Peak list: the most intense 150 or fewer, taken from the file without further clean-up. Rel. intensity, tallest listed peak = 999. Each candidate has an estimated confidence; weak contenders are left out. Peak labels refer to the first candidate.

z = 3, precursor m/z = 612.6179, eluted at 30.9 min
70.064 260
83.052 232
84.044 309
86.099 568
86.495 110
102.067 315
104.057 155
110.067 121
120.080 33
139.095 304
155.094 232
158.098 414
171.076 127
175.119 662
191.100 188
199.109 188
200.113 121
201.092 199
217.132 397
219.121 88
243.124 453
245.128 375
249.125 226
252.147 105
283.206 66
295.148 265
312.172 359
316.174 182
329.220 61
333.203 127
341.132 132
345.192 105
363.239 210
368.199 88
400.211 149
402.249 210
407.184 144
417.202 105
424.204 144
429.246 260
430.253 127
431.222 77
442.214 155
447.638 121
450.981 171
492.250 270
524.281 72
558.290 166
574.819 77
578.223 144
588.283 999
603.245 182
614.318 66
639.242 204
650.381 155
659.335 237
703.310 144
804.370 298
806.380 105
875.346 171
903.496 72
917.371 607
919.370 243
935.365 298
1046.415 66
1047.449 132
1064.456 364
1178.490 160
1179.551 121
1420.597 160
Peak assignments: 175.119 y1 +R; 312.172 y2 +H; 588.283 y4 +FE; 703.310 y5 +D; 804.370 y6 +T; 935.365 y7 +M; 1064.456 y8 +E; 199.109 b2 +TP; 417.202 b4 +FA; 659.335 b6 +EL; 158.098 y1-NH3; 295.148 y2-NH3; 424.204 y3-NH3; 917.371 y7-H2O; 1046.415 y8-H2O; 1047.449 y8-NH3; 558.290 internal PFAEL; 70.064 P immonium; 84.044 E-H2O immonium; 86.099 L/I immonium; 120.080 F immonium
Top candidate: TPFAELLEMTDFEHR
Est. probability: 90%
Chemical formula: C82H122N20O26S | Error: -13.1 ppm | Matched intensity: 44% | Cleavages seen: 10 of 14 | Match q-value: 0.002 | Measured neutral mass: 1834.832 Da | Peptide ends: one end was not made by the enzyme | Order taken from the database: T1-P2, F3-A4, E5-L6, F12-E13

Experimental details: Source organism: Apis mellifera. Sample details: material: sperm; time: adult male, 2-3 weeks after emergence; method: MudPIT, strong cation exchange then C18, Agilent QTOF. Cleaved with trypsin.